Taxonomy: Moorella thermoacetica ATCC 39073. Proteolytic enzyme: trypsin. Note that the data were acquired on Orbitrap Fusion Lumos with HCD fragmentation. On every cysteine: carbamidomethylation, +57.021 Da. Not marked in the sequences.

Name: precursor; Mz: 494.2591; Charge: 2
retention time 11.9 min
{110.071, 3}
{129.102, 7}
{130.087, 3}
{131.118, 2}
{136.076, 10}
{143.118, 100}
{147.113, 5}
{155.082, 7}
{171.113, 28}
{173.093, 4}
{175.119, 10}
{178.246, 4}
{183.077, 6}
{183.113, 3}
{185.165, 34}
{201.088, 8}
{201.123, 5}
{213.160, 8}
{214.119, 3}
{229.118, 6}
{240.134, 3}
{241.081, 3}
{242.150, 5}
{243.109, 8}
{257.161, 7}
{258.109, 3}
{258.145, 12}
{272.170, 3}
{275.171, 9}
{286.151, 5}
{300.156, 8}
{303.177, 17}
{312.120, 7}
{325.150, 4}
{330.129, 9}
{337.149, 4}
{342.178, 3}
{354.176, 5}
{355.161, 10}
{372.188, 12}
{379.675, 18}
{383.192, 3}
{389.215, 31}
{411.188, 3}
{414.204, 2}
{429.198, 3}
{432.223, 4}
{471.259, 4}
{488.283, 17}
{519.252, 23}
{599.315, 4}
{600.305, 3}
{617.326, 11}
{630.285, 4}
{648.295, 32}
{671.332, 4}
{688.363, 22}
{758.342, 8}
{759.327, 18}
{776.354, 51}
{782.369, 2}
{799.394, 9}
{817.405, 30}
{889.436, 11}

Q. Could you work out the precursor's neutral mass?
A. Applying (m/z − 1.00728) × 2 yields 986.504 Da.

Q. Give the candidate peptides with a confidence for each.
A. AVEAEVNQK (confidence 0.99)

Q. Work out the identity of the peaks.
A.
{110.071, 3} none
{129.102, 7} y1-H2O
{130.087, 3} y1-NH3
{131.118, 2} none
{136.076, 10} none
{143.118, 100} a2
{147.113, 5} y1
{155.082, 7} none
{171.113, 28} b2
{173.093, 4} int. EA-CO
{175.119, 10} none
{178.246, 4} none
{183.077, 6} int. EA-H2O
{183.113, 3} none
{185.165, 34} none
{201.088, 8} int. EA
{201.123, 5} int. VE-CO
{213.160, 8} none
{214.119, 3} int. VN
{229.118, 6} int. VE
{240.134, 3} none
{241.081, 3} none
{242.150, 5} none
{243.109, 8} int. NQ
{257.161, 7} y2-H2O
{258.109, 3} none
{258.145, 12} y2-NH3
{272.170, 3} none
{275.171, 9} y2
{286.151, 5} none
{300.156, 8} b3
{303.177, 17} none
{312.120, 7} int. EAE-H2O
{325.150, 4} none
{330.129, 9} int. EAE
{337.149, 4} none
{342.178, 3} int. VNQ
{354.176, 5} none
{355.161, 10} none
{372.188, 12} y3-NH3
{379.675, 18} none
{383.192, 3} none
{389.215, 31} y3
{411.188, 3} none
{414.204, 2} none
{429.198, 3} int. VEAE
{432.223, 4} none
{471.259, 4} y4-NH3
{488.283, 17} y4
{519.252, 23} none
{599.315, 4} none
{600.305, 3} y5-NH3
{617.326, 11} y5
{630.285, 4} none
{648.295, 32} none
{671.332, 4} y6-NH3
{688.363, 22} y6
{758.342, 8} none
{759.327, 18} none
{776.354, 51} none
{782.369, 2} none
{799.394, 9} y7-H2O
{817.405, 30} y7
{889.436, 11} none
Probable second peptide in the scan: VLQESEQR (2+), giving y1 175.119, b2 213.160, y2 303.177, y3 432.223, y4 519.252, y5 648.295, y6 776.354, y7 889.436